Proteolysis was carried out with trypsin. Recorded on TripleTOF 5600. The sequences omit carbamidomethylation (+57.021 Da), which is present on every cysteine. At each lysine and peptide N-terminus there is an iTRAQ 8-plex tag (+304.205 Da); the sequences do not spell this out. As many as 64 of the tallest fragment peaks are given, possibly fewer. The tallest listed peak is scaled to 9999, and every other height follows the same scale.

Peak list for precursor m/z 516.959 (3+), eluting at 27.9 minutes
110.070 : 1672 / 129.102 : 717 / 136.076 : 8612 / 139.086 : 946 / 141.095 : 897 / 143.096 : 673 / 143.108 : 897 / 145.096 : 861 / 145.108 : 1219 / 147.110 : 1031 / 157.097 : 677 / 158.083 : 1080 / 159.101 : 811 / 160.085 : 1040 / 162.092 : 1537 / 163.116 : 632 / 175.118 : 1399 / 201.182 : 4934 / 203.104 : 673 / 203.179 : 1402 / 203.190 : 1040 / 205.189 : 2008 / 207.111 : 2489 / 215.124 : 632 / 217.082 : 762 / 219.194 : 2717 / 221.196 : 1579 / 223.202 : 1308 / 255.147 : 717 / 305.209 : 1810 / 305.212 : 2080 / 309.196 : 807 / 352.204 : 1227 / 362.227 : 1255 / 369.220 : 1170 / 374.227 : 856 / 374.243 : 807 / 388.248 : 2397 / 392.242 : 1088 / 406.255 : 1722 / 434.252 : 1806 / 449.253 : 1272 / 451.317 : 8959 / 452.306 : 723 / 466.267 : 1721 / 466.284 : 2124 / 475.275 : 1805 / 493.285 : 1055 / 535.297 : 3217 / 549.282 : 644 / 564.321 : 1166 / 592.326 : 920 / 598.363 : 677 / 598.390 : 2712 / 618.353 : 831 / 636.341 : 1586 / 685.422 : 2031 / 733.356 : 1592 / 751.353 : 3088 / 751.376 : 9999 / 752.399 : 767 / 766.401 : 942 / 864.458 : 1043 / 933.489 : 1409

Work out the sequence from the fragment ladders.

Precursor (3+) at m/z 516.959: neutral mass 1547.855 Da.

From a start of water plus a proton (19.018), the y ions read from the C-terminal end:
y1 451.317: +432.299 = K(+304.21)
y2 598.390: +147.073 = F
y3 685.422: +87.032 = S
Gap from the last y ion to MH+: 863.44 = a gap, left open

With a proton (1.007) as the starting point, the b ladder from the N-terminus reads:
b1 406.255: +405.248 = T with the terminal +304.21
b2 535.297: +129.042 = E
b3 636.341: +101.044 = T
b4 751.376: +115.035 = D
b5 864.458: +113.082 = L/I
From the last b ion up to MH+ less water: 666.39 = a gap, left open

Record: peptide TETDLSFK, matched; mass 1547.866 Da, calculated. The masses do not tell L from I, so that choice is not read from the ladders.

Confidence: good, 95%
Assigned peaks:
451.317 y1
598.390 y2
685.422 y3
406.255 b1
535.297 b2
636.341 b3
751.376 b4
864.458 b5
733.356 b4-H2O
933.489 b6-H2O
305.212 whole tag